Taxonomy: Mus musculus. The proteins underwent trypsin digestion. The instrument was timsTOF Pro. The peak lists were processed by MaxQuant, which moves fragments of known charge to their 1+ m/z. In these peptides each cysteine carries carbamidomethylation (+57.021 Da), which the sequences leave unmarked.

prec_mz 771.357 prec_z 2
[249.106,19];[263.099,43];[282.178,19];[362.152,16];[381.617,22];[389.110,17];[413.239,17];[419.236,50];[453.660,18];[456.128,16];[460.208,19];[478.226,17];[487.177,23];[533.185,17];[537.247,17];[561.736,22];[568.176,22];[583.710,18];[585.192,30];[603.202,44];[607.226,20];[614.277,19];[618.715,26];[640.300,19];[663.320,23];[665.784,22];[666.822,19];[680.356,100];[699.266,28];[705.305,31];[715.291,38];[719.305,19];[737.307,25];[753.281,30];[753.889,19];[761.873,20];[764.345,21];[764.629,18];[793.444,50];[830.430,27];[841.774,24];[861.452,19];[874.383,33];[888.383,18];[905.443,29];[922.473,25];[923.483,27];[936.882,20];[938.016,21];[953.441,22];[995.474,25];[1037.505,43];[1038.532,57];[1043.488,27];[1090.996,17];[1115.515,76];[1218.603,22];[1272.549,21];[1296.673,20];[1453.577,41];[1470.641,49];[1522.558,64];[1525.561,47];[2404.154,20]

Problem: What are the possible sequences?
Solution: FDNQDELNFLMR - almost certain, 99%

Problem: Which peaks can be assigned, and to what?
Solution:
263.099: b2+
419.236: y3+
487.177: internal NQDE
603.202: b5-NH3+
640.300: y10++
663.320: y5-NH3+
680.356: y5+
793.444: y6+
905.443: y7-NH3+
922.473: y7+
923.483: y7+ 13C
1037.505: y8+

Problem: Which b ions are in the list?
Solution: b2.

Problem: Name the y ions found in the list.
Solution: y3, y5, y6, y7, y8 and y10.

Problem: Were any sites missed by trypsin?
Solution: Missed cleavages: none.

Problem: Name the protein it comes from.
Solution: C-type lectin domain family 2 member D (Clec2d, Q91V08), residues 118 to 129; number of other genes with the same peptide: 2.